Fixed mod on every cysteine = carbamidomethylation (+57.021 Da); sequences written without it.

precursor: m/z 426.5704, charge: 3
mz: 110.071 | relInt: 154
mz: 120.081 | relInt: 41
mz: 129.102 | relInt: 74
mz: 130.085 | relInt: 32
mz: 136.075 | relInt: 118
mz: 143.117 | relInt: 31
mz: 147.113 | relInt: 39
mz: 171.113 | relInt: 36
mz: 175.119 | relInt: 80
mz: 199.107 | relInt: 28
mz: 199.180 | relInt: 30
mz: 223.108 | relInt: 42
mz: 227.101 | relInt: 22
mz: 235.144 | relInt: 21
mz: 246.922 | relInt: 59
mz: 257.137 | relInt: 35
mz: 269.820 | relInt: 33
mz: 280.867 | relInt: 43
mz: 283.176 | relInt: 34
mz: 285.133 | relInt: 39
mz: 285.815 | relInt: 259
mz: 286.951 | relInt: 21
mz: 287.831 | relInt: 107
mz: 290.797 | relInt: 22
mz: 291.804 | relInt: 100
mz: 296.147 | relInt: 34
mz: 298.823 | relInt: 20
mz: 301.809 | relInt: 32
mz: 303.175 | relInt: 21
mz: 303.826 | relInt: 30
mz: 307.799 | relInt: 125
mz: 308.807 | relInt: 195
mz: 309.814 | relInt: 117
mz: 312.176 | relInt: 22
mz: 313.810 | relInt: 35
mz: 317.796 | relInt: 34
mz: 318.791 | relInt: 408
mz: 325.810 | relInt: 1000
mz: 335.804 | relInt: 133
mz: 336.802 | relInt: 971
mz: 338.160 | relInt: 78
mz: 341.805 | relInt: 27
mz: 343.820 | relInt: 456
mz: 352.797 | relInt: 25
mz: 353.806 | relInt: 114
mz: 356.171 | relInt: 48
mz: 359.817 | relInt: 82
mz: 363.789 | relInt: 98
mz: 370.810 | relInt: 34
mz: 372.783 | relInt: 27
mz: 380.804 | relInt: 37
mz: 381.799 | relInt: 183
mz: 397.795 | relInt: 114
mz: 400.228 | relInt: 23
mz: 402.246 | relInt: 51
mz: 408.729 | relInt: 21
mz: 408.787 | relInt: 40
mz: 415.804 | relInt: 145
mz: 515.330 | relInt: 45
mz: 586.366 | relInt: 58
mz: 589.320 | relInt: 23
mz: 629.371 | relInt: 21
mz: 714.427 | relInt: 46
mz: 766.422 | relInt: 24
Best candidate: TPEVHQALVQR 90%
Modifications: none
Elemental formula: C55H92N18O17
Precursor mass error: +0.5 ppm
Measured neutral mass: 1276.689 Da
Fragment matches:
Imm-H 110.071
a2 171.113
y1 175.119
b2 199.107
y2 303.175
b6-NH3++ 338.160
y3 402.246
y4 515.330
y5 586.366
y6 714.427

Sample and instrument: The proteins underwent trypsin digestion. Tandem mass spectra were obtained on Q Exactive by means of HCD fragmentation.